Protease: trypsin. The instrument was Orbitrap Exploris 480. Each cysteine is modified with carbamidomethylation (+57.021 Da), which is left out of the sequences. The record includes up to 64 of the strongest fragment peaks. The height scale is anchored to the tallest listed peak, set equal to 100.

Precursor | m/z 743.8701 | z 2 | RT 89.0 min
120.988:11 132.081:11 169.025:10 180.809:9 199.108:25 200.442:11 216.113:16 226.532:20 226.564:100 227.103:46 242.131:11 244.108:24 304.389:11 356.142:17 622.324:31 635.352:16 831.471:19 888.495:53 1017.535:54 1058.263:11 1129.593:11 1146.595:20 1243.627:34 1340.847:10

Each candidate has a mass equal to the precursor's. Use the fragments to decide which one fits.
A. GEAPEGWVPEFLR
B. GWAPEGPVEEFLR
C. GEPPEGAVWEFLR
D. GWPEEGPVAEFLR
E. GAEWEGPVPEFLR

Answer: D, GWPEEGPVAEFLR.

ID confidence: near certain, 99%
Peak assignments:
  199.108 int. PE-CO
  216.113 a2
  227.103 int. PE
  244.108 b2
  356.142 int. PEE
  622.324 y11++
  635.352 y5
  831.471 y7
  888.495 y8
  1017.535 y9
  1243.627 y11